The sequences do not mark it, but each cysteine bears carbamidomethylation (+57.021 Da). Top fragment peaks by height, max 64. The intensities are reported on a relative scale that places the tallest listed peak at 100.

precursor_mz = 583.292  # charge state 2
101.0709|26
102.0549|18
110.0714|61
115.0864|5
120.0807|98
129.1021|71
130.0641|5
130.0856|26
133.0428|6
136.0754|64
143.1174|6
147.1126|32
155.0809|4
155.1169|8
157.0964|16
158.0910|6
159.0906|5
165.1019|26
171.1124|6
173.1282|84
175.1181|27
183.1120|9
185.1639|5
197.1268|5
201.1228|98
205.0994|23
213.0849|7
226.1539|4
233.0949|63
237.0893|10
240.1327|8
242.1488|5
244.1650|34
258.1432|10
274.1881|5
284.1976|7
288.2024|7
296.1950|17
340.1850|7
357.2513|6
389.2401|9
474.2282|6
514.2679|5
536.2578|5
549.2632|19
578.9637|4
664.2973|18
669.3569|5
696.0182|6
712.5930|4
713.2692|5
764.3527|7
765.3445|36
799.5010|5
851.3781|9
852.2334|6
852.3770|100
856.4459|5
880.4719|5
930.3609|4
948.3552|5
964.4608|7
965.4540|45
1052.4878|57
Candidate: LSLSTN[Deamidated]CIEK - 99%
PTMs: deamidation on N6
Formula: C48H84N12O19S
Calculated monoisotopic mass: 1164.5696 Da
Backbone bonds with an ion: 8 of 9
Measured neutral mass: 1164.569 Da
Residues the ladder does not order: I8-E9
Annotation: 102.05: immonium E, 129.10: y1-H2O, 130.09: y1-NH3, 133.04: immonium C(cam), 147.11: y1, 173.13: a2, 183.11: b2-H2O, 201.12: b2, 258.14: y2-H2O, 296.20: b3-H2O, 389.24: y3, 474.23: y8-H2O 2+, 549.26: y4, 664.30: y5, 765.34: y6, 852.38: y7, 965.45: y8, 1052.49: y9

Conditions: Sample species: Homo sapiens. Conditions of this sample: material: ejaculated spermatozoa. The sample was digested using trypsin. The spectra were recorded with HCD fragmentation.